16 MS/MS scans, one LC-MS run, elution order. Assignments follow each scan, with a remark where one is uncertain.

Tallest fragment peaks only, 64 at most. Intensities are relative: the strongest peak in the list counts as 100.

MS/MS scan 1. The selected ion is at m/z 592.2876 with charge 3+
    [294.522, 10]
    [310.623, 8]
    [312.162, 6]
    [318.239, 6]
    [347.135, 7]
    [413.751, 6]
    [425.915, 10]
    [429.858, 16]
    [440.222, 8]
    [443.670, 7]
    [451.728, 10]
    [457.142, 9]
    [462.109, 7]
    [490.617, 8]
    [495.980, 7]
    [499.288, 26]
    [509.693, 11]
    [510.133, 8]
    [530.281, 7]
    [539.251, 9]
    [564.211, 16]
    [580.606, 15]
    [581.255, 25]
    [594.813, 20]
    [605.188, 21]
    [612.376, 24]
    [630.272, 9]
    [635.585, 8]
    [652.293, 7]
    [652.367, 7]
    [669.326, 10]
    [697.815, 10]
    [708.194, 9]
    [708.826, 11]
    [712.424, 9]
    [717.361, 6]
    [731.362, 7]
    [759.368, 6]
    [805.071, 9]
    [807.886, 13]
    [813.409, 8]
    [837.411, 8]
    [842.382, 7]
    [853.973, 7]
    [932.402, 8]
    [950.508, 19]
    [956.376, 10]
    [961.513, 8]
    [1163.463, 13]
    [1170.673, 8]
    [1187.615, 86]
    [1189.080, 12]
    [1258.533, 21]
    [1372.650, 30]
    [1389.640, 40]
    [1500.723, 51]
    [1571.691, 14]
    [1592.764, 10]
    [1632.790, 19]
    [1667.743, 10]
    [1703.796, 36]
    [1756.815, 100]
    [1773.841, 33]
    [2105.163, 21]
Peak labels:
- y6++, 347.135
- b5+, 499.288
- y9-NH3++, 509.693
- b6+, 612.376
- y11-NH3++, 630.272
- y13++, 759.368
- y14-H2O++, 807.886
- y10+, 1163.463
- y11-H2O+, 1258.533
- y12+, 1389.640
- y13-NH3+, 1500.723
- y14+, 1632.790
- y15+, 1703.796
Match: AADKLIQNLDANHDGR with an aluminium ion in place of three protons (+23.958 Da); the site is not settled
Reliability: 0.40
Also possible: -

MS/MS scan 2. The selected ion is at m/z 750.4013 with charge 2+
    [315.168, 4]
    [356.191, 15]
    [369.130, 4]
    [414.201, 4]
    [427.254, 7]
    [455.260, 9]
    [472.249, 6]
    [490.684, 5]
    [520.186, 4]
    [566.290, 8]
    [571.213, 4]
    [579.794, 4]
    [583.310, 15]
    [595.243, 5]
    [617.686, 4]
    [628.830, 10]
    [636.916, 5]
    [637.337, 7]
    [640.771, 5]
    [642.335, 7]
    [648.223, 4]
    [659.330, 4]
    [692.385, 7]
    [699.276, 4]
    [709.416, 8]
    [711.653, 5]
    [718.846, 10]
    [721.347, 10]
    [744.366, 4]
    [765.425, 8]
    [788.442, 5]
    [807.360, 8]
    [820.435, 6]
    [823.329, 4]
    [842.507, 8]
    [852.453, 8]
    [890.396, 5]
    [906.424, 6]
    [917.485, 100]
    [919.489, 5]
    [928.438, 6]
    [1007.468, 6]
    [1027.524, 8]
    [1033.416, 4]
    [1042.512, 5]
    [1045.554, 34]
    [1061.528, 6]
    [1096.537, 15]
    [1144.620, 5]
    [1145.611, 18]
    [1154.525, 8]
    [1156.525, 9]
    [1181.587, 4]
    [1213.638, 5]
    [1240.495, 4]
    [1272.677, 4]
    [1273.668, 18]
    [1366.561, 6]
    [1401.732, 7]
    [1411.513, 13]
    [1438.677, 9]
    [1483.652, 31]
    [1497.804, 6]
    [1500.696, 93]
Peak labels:
- b3+, 356.191
- b4+, 455.260
- b5-NH3+, 566.290
- b5+, 583.310
- y7+, 820.435
- y8+, 917.485
- b9+, 1042.512
- y9+, 1045.554
- y10+, 1144.620
- y11+, 1272.677
Match: VQQVQPAM(diox)QAVIR
Reliability: 0.85
Also possible: -
Formula: C63H110N20O20S
From protein: Protein Niban 2 (NIBAN2, Q96TA1)
Residues: 294-306

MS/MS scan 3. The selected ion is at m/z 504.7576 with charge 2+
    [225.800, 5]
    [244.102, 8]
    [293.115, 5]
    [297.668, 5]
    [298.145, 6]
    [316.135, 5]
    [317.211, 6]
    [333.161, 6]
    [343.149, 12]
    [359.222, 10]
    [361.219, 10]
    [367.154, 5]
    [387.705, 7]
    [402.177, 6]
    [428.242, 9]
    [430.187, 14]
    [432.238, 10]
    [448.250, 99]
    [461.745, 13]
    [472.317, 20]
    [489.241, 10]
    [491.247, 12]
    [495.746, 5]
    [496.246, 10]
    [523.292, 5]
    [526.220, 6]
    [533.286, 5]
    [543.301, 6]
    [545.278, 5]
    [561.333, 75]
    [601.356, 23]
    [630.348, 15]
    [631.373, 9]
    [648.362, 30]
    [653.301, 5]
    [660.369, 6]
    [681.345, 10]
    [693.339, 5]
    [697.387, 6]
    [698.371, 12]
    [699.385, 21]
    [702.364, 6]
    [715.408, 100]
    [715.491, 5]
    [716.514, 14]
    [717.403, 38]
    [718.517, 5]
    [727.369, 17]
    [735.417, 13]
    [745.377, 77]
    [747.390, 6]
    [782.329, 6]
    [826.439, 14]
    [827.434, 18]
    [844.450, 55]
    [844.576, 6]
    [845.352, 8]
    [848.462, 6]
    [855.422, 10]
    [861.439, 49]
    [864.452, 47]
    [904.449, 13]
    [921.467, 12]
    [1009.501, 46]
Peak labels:
- y3+, 361.219
- y4+, 448.250
- p-H2O++, 495.746
- p-NH3++, 496.246
- y5+, 561.333
- y6-H2O+, 630.348
- y6+, 648.362
- y7-H2O+, 699.385
- y8+, 864.452
- y9-NH3+, 904.449
- y9+, 921.467
Match: SGFS(-h2o)SISVSR
Reliability: 0.60
Also possible: SGFSS(-h2o)ISVSR (prob. 0.25)

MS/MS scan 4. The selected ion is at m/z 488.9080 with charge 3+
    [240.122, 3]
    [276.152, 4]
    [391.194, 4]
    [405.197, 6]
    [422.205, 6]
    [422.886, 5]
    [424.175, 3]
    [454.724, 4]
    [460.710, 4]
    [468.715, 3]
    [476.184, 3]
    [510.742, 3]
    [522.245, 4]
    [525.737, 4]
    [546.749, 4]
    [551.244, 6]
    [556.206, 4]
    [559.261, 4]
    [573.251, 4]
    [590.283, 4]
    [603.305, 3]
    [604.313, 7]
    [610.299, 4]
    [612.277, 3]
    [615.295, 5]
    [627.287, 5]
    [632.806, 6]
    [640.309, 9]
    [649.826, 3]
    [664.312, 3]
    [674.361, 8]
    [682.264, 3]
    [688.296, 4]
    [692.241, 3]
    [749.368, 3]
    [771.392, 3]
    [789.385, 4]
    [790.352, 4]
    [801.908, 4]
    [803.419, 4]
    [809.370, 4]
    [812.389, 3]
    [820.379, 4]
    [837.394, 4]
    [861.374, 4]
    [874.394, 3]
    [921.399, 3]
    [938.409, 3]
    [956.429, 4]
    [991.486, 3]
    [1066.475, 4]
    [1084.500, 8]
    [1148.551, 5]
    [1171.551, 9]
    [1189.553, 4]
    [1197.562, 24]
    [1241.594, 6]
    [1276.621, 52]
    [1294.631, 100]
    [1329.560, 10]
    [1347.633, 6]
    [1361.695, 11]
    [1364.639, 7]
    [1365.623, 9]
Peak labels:
- y2+, 276.152
- y10-H2O++, 590.283
- y5+, 603.305
- y7+, 803.419
- y8-H2O+, 938.409
- y8+, 956.429
- y9-H2O+, 1066.475
- y9+, 1084.500
- b11-H2O+, 1171.551
- b11+, 1189.553
- y10+, 1197.562
- y11-H2O+, 1276.621
- y11+, 1294.631
- y12-H2O+, 1347.633
Match: VAPLQESIQAQEK plus an aluminium ion in place of three protons (+23.958 Da), site not determined
Reliability: 0.90
Also possible: -
From protein: Envoplakin (EVPL, Q92817)
Residues: 846-858

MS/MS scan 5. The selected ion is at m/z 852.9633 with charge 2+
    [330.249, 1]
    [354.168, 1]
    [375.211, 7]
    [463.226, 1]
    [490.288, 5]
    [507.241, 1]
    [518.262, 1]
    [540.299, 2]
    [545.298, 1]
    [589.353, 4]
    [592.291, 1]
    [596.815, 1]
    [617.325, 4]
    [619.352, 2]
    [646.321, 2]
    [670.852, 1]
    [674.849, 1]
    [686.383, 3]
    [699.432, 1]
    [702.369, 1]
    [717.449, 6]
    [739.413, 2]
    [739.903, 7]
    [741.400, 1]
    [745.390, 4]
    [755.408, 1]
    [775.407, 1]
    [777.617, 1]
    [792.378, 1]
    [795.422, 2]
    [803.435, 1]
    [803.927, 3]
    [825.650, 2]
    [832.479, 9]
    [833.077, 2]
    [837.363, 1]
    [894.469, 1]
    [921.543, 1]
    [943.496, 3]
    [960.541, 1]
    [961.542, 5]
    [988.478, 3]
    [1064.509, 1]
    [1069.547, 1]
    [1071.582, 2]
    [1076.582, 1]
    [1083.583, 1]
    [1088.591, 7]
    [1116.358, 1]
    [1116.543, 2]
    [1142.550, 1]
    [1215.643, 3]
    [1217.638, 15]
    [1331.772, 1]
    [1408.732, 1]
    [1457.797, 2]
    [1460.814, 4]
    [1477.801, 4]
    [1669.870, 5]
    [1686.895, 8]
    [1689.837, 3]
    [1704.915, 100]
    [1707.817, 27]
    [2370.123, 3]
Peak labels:
- y4+, 490.288
- int. QFLE, 518.262
- y5+, 589.353
- b5+, 617.325
- y6-H2O+, 699.432
- y6+, 717.449
- y12++, 739.413
- b6+, 745.390
- y13++, 803.435
- y7+, 832.479
- y8-NH3+, 943.496
- y8+, 960.541
- b8+, 988.478
- y9-NH3+, 1071.582
- y9+, 1088.591
- b10+, 1215.643
- y10+, 1217.638
- y12+, 1477.801
- p+, 1704.915
Match: VQFLEQQN(deam)KVLETK
Reliability: 0.99
Also possible: -
Formula: C76H125N19O25
From protein: Keratin, type II cytoskeletal 4 (KRT4, P19013)
Residues: 155-168

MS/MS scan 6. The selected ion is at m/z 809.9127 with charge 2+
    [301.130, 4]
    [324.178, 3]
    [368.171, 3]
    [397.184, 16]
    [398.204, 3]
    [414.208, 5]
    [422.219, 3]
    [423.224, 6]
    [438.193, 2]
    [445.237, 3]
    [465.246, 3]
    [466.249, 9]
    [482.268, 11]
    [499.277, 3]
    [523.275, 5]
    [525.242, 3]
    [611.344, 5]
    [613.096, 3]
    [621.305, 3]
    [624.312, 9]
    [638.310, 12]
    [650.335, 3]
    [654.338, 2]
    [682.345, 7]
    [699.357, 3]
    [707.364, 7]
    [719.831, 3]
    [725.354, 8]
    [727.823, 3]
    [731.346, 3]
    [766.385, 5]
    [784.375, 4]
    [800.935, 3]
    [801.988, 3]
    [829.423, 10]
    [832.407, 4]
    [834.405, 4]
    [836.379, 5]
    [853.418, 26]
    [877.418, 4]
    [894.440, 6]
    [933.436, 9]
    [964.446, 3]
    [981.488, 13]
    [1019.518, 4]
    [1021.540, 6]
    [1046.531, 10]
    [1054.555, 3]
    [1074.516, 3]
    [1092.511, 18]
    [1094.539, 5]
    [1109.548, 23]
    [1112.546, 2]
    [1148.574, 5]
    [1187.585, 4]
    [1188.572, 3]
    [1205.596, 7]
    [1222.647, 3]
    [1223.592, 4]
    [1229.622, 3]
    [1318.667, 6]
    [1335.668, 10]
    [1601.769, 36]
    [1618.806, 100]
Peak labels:
- b2+, 301.130
- b3-NH3+, 397.184
- b3+, 414.208
- y4+, 422.219
- y5+, 523.275
- b5-NH3+, 621.305
- y6+, 624.312
- y7-H2O+, 707.364
- y7+, 725.354
- b6+, 766.385
- y8-NH3+, 836.379
- y8+, 853.418
- b7-NH3+, 877.418
- b7+, 894.440
- y9-NH3+, 964.446
- y9+, 981.488
- y10-H2O+, 1074.516
- y10+, 1092.511
- y11-H2O+, 1187.585
- y11-NH3+, 1188.572
- y11+, 1205.596
- y12+, 1318.667
Match: WNLLQ(-nh3)QQTTTTSSK
Reliability: 0.65
Also possible: -

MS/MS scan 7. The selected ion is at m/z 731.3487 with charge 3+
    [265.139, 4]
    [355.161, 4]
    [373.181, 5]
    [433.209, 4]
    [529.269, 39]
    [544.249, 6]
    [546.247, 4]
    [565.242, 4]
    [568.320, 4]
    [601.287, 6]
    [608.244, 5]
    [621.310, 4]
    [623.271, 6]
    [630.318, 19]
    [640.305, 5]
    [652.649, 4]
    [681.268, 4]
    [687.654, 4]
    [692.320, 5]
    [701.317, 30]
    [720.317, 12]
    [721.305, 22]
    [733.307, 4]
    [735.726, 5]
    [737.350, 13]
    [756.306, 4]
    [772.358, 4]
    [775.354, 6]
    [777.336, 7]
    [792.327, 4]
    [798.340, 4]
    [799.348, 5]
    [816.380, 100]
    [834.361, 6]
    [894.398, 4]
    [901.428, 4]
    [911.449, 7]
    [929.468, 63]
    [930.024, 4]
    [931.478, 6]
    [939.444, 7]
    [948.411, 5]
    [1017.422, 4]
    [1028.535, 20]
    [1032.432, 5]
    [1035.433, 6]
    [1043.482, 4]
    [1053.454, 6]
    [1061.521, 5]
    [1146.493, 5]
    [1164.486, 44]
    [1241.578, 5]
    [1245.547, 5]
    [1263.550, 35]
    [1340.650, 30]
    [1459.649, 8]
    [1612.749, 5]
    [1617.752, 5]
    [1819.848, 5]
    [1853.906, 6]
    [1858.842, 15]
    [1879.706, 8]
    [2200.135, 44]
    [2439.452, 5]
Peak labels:
- y4++, 265.139
- b4-H2O+, 355.161
- y4+, 529.269
- y5+, 630.318
- a7+, 692.320
- b7+, 720.317
- b8+, 777.336
- y7-NH3+, 799.348
- y7+, 816.380
- b9+, 834.361
- y16-H2O++, 901.428
- y8-H2O+, 911.449
- y8+, 929.468
- y9+, 1028.535
- b11-H2O+, 1146.493
- b11+, 1164.486
- b12-H2O+, 1245.547
- b12+, 1263.550
- y11-H2O+, 1340.650
- y14-H2O+, 1617.752
- y16+, 1819.848
- y17-H2O+, 1858.842
Match: SDLGPSYGGW(ox)QVLDATPQER
Reliability: 0.40
Also possible: -

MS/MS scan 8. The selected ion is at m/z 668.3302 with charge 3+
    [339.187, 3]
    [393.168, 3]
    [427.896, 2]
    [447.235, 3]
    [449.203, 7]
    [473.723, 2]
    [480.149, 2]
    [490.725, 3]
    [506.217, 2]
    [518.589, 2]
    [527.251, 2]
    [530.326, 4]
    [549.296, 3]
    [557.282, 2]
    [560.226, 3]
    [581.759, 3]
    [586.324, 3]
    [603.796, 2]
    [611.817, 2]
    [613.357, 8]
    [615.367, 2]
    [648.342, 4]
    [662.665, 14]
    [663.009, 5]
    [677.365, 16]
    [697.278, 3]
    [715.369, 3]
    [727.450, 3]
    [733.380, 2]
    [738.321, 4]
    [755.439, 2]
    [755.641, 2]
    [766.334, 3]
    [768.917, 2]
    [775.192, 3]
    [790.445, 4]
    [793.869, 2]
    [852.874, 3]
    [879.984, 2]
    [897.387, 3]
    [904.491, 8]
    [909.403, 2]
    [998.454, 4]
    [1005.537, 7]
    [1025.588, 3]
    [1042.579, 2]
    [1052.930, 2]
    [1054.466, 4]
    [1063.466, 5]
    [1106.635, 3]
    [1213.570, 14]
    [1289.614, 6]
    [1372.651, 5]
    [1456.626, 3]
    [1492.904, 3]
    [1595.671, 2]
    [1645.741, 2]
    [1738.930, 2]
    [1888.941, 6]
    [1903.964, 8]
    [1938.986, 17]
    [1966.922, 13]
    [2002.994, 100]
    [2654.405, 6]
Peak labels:
- y5++, 339.187
- b8++, 449.203
- b9-H2O++, 490.725
- y4+, 530.326
- b5+, 560.226
- p-NH3+++, 662.665
- y5+, 677.365
- b6+, 697.278
- y6+, 790.445
- y7+, 904.491
- b9+, 998.454
- y8+, 1005.537
- b13-NH3+, 1456.626
- y16+, 1888.941
Match: NN(deam)KDSHSLTTNIM(ox)EILR
Reliability: 0.50
Also possible: N(deam)NKDSHSLTTNIM(ox)EILR (prob. 0.45)
From protein: Fibrinogen alpha chain (FGA, P02671)
Residues: 98-114

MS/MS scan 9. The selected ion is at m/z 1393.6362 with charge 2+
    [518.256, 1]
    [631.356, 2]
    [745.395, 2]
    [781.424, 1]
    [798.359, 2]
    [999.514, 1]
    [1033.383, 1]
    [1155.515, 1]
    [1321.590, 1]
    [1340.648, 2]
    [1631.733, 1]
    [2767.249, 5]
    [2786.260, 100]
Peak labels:
- b5+, 518.256
- b6+, 631.356
- b7+, 745.395
- y8+, 798.359
- y11+, 1155.515
- b16+, 1631.733
- p+, 2786.260
Match: VLSAM(ox)INSNDDN(deam)GVLAGNWSGTYTGGR
Reliability: 0.45
Also possible: VLSAM(ox)INSN(deam)DDNGVLAGNWSGTYTGGR (prob. 0.10)

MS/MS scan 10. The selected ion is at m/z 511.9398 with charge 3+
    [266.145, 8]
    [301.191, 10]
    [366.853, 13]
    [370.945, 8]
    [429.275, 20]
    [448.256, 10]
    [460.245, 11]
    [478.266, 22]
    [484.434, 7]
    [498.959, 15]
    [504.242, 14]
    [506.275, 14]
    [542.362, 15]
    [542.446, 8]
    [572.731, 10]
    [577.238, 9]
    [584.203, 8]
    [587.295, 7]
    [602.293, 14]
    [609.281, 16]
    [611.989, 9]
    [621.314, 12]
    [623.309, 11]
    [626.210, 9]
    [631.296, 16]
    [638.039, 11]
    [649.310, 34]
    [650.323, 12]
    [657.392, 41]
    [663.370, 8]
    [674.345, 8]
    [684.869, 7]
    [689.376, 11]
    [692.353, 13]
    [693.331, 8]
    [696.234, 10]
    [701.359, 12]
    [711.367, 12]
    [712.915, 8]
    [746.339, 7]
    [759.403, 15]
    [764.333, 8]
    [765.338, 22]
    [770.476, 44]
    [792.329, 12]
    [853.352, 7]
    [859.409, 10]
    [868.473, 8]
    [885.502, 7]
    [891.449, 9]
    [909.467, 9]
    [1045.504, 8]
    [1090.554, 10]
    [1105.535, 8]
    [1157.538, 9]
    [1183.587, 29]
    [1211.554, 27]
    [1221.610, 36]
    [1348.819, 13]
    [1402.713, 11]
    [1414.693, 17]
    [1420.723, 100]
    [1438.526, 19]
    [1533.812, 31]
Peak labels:
- y3+, 301.191
- y4+, 429.275
- y5+, 542.362
- y11-NH3++, 602.293
- a6+, 621.314
- b6-H2O+, 631.296
- b6+, 649.310
- y6+, 657.392
- b7-H2O+, 746.339
- b7+, 764.333
- y7+, 770.476
- b8-H2O+, 859.409
- y8-NH3+, 868.473
- y8+, 885.502
- b10+, 1105.535
- y13-H2O+, 1402.713
- y13+, 1420.723
- p+, 1533.812
Match: ISIPDVDLDLKGPK plus an aluminium ion in place of three protons (+23.958 Da), site not determined
Reliability: 0.90
Also possible: -
From protein: Neuroblast differentiation-associated protein AHNAK (AHNAK, Q09666)
Residues: 4849-4862

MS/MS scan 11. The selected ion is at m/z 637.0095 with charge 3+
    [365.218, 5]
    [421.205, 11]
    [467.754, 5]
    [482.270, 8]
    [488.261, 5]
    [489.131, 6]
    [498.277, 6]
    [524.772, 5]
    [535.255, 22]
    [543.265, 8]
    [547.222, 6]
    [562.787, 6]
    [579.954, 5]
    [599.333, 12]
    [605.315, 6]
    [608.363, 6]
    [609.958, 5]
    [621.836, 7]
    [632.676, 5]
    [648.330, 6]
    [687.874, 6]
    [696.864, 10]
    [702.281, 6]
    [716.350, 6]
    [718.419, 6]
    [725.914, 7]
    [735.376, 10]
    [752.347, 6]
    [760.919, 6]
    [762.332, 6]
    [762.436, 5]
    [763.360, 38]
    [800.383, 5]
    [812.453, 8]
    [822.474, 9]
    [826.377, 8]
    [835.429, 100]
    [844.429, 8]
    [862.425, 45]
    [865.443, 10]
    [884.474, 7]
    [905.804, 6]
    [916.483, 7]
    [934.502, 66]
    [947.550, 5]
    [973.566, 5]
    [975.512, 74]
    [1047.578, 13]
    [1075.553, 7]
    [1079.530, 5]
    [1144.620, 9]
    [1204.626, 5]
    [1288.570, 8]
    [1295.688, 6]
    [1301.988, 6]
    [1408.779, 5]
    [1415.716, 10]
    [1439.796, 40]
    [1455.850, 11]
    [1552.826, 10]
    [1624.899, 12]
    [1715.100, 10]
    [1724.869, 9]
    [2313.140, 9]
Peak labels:
- y3+, 365.218
- b3+, 421.205
- y9++, 467.754
- b9++, 488.261
- b5+, 535.255
- b6+, 648.330
- y13++, 687.874
- b14++, 716.350
- b7+, 763.360
- y8+, 835.429
- b8-H2O+, 844.429
- b8+, 862.425
- y9+, 934.502
- b9+, 975.512
- y10+, 1047.578
Match: KEYGGLDVLVN(deam)NAGIAFK
Reliability: 0.60
Also possible: KEYGGLDVLVNN(deam)AGIAFK (prob. 0.35)
From protein: Carbonyl reductase [NADPH] 1 (CBR1, P16152)
Residues: 79-96

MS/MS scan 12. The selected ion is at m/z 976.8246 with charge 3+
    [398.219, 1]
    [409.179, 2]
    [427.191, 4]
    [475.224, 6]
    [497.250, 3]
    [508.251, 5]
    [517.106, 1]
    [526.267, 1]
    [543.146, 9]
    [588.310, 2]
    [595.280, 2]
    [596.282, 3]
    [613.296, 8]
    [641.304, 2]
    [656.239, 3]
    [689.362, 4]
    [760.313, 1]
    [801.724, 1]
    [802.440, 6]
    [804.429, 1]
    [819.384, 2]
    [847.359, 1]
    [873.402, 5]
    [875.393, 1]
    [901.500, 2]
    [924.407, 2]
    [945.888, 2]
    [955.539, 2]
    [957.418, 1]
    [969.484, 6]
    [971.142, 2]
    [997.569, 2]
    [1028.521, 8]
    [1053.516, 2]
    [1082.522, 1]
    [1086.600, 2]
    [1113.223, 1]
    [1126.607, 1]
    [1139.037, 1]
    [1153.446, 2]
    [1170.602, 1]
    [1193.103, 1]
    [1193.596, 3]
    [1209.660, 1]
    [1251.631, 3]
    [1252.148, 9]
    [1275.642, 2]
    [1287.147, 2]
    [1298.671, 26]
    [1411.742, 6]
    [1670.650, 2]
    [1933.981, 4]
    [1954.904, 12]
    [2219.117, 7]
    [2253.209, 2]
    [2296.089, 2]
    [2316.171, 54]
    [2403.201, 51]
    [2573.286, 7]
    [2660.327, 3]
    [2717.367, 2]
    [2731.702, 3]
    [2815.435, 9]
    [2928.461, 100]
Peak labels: no assignments
Match: none found

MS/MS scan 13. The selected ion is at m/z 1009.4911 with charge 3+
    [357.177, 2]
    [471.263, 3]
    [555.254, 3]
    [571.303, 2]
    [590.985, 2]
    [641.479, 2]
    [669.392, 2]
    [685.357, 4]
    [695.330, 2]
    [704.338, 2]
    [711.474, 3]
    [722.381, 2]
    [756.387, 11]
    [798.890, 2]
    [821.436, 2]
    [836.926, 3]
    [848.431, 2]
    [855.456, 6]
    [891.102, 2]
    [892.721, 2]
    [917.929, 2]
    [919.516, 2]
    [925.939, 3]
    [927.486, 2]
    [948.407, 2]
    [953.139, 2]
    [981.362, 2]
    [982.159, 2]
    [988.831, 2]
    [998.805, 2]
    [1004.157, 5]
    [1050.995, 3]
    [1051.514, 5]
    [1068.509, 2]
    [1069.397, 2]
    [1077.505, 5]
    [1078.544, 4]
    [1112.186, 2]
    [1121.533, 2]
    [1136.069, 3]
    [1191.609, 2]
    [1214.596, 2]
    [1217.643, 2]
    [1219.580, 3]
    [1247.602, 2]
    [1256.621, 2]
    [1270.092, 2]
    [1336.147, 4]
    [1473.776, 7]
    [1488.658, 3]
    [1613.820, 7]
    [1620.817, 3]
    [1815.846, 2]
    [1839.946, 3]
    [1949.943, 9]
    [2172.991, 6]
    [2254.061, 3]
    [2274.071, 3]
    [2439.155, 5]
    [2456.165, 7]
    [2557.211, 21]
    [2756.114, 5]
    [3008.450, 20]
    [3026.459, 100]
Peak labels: no assignments
Match: unidentified

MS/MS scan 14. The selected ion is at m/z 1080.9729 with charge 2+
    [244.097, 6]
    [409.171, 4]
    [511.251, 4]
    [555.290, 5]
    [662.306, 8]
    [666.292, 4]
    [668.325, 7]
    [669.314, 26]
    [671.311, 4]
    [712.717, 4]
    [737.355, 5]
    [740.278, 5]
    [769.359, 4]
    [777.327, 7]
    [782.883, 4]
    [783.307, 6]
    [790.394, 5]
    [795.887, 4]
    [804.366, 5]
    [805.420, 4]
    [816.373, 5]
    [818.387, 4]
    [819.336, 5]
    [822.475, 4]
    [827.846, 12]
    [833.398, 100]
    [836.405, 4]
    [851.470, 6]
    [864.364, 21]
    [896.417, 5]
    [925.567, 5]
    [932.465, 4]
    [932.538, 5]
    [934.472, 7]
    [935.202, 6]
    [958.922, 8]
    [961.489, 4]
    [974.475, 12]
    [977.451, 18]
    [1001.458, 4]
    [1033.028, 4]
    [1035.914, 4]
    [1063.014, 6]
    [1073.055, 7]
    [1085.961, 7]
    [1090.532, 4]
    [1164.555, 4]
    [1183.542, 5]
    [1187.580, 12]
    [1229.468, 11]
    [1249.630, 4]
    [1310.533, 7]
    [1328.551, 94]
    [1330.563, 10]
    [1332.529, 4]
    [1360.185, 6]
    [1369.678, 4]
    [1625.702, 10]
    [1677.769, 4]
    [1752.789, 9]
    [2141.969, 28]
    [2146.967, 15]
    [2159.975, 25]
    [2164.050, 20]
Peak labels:
- y3+, 409.171
- int. PDLVEN, 668.325
- b8-H2O+, 737.355
- y7-NH3+, 816.373
- y7+, 833.398
- y8+, 932.465
- b12+, 1229.468
- b13-H2O+, 1310.533
- b13+, 1328.551
- b17+, 1752.789
Match: APLATGEDDDDEVPDLVENF
Reliability: 0.60
Also possible: -

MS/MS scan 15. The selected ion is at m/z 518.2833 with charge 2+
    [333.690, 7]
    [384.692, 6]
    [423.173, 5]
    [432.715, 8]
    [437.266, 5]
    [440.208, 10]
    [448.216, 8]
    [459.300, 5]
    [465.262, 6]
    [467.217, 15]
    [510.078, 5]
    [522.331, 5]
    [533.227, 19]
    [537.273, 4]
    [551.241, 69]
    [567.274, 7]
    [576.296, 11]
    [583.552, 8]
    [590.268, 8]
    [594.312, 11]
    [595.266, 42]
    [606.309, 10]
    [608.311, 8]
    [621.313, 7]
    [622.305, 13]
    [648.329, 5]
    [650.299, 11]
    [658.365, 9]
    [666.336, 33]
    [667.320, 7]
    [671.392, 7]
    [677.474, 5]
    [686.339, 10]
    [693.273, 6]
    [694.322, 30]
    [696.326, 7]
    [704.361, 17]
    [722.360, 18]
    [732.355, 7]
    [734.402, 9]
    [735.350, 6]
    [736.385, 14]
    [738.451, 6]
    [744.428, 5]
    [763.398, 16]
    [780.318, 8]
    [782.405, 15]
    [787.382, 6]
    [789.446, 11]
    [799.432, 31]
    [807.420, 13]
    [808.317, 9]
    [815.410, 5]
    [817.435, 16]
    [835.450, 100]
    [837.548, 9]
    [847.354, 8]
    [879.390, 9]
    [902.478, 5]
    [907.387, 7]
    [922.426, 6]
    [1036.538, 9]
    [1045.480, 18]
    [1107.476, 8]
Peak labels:
- b4+, 467.217
- a5+, 567.274
- b5+, 595.266
- a6+, 666.336
- b6+, 694.322
- y6-H2O+, 704.361
- y6+, 722.360
- b7+, 807.420
- y7-H2O+, 817.435
- y7+, 835.450
Match: TVLEQVLPI, carrying an aluminium ion in place of three protons (+23.958 Da) at an undetermined site
Reliability: 0.90
Also possible: -
From protein: DnaJ homolog subfamily B member 1 (DNAJB1, P25685)
Residues: 332-340

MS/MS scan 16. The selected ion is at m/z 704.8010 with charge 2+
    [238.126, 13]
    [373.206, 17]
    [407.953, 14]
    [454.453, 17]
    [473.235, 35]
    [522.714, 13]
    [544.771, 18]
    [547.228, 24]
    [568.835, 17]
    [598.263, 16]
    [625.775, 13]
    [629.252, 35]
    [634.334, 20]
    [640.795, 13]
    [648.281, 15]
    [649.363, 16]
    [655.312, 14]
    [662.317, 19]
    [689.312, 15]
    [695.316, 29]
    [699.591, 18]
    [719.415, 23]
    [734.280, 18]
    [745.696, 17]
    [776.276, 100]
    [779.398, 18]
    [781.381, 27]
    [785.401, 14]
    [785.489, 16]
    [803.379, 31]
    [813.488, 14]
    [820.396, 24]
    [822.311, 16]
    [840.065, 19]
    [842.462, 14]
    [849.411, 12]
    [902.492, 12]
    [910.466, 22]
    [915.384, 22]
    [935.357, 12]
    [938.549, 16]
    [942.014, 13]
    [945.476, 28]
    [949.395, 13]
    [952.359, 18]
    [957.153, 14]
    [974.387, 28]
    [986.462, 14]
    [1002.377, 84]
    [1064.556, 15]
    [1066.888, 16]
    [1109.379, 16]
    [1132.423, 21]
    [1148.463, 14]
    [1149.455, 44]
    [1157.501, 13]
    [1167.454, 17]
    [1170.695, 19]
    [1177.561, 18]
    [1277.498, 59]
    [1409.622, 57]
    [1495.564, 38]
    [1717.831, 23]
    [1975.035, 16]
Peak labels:
- b6+, 776.276
- y7-H2O+, 915.384
- a8+, 974.387
- b8+, 1002.377
- b9-NH3+, 1132.423
- b9+, 1149.455
- b10+, 1277.498
Match: DVNFEFPEFQL, carrying an aluminium ion in place of three protons (+23.958 Da) at an undetermined site
Reliability: 0.25
Also possible: -

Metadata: The sample is from Homo sapiens. Proteolytic enzyme: trypsin. Mass spectrometer used: timsTOF Pro 2.